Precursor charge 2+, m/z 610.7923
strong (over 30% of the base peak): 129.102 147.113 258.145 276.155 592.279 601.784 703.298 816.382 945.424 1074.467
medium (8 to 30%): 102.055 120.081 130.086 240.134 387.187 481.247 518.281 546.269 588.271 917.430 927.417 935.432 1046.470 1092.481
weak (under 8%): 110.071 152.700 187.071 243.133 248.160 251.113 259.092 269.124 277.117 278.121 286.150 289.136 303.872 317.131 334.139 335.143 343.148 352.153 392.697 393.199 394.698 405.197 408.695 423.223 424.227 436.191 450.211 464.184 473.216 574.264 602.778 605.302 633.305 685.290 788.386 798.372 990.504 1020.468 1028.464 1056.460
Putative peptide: ERSSQDLEEK
Estimated confidence: firm, 99%
Error: +1.6 ppm | Bond coverage: 7 of 9 | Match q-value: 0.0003 | From protein: 2-oxoglutarate dehydrogenase-like, mitochondrial (OGDHL, Q9ULD0) | Protein's organism: Homo sapiens
Peak annotations:
147.113	y1 +K
276.155	y2 +E
405.197	y3 +E
518.281	y4 +L
633.305	y5 +D
935.432	y8 +SSQ
546.269	y9^2 +R
286.150	b2 +ER
588.271	b5 +SSQ
703.298	b6 +D
352.153	b6^2
816.382	b7 +L
408.695	b7^2
945.424	b8 +E
473.216	b8^2
1074.467	b9 +E
129.102	y1-H2O
130.086	y1-NH3
258.145	y2-H2O
387.187	y3-H2O
269.124	b2-NH3
685.290	b6-H2O
343.148	b6-H2O^2
798.372	b7-H2O
927.417	b8-H2O
1056.460	b9-H2O
102.055	a1
788.386	a7
917.430	a8
1046.470	a9
601.784	precursor-H2O^2
243.133	int. LE
259.092	int. EE

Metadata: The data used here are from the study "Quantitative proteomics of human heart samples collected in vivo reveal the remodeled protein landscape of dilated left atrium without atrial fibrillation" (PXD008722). organism=Homo sapiens. The sample: material: right atrium biopsy; clinical group: mitral valve regurgitation; fraction: 4. The peptides result from digestion with trypsin. Instrument: Q Exactive, HCD.